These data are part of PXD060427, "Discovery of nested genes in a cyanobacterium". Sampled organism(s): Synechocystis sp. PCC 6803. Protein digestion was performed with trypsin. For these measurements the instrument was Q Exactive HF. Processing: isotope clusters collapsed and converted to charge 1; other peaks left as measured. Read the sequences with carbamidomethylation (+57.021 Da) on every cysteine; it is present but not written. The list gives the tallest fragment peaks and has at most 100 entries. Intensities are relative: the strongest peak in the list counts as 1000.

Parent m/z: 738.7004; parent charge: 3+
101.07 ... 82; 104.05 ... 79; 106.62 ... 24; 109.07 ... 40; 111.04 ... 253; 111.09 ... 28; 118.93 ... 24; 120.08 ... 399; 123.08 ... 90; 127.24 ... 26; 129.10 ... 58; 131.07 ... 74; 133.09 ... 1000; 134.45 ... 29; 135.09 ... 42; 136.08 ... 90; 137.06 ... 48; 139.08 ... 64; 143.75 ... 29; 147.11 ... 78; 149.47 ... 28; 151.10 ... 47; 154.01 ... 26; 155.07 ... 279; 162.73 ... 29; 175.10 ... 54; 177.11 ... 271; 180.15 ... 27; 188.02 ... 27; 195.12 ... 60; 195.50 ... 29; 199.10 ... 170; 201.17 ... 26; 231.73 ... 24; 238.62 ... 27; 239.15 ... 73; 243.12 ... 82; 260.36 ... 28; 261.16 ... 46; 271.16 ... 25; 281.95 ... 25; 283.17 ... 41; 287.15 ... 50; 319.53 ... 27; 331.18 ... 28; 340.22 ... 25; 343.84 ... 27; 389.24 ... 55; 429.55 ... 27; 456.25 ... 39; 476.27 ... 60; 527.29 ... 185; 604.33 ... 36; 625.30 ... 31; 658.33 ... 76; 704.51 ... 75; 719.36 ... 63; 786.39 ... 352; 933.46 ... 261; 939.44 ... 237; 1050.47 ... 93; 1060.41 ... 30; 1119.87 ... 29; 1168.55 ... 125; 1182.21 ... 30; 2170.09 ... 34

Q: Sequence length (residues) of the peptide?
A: It contains 19 residues.

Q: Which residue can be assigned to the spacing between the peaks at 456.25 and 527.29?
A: gap=71.04; residue=alanine (A); residue mass=71.04

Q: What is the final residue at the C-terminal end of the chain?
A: K, lysine.

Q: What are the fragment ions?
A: {"101.07": "Q immonium", "104.05": "M immonium", "120.08": "b2-NH3++", "129.10": "y1-H2O+", "136.08": "Y immonium", "147.11": "y1+", "195.12": "y3++", "239.15": "b2-NH3+", "389.24": "y3+", "456.25": "b4+", "476.27": "y4+", "527.29": "b5+", "604.33": "y5+", "658.33": "b6+", "719.36": "y6+", "786.39": "b7+", "933.46": "b8+", "939.44": "y8+", "1050.47": "y9-NH3+", "1168.55": "y10+"}

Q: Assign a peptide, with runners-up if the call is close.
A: RVAEAMQFLTQGYDQSLEK [99%]

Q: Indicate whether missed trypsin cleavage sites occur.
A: The enzyme failed to cut after R1, giving a count of 1.

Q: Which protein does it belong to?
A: GTP cyclohydrolase 1 (folE, Q55759), residues 76 to 94.

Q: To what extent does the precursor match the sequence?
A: Calculated m/z: 738.7002; error: +0.3 ppm.